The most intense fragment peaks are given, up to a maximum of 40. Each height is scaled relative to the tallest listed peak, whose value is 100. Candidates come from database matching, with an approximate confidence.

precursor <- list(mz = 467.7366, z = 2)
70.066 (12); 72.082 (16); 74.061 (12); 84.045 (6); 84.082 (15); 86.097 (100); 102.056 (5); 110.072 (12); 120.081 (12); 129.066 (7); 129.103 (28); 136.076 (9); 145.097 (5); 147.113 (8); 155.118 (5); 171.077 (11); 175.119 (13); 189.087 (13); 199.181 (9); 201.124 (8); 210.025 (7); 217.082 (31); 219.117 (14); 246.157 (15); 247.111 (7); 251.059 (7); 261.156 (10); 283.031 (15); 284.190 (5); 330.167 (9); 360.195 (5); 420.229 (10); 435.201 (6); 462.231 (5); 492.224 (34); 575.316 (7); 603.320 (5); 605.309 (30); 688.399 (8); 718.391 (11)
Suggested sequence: TDILGC[Propionamide]GGK (prob. 0.90)
Calculated mass: 933.4590 Da
Error: -0.3 ppm
Intensity explained: 56%
Bond coverage: 6 of 8
From protein: Uncharacterized protein (Esi_0209_0036, D7FQW4)
Location: 150-158
Neutral mass: 933.459 Da
Order not fixed by the main ion series: T1-D2
Marked peaks: 74.061 is a1, 84.082 is immonium K-NH3, 86.097 is immonium L/I, 129.103 is y1-H2O, 147.113 is y1, 189.087 is a2, 217.082 is b2, 261.156 is y3, 330.167 is b3, 435.201 is y4, 492.224 is y5, 605.309 is y6, 718.391 is y7

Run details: Organism of origin: Ectocarpus siliculosus. Experimental condition: strain: Ec32; material: histones from isolated nuclei; extract: acid-extracted histones, SDS-PAGE gel band, protease digest. The proteins had been digested by trypsin. Precursors were fragmented using HCD; instrument: Q Exactive HF-X.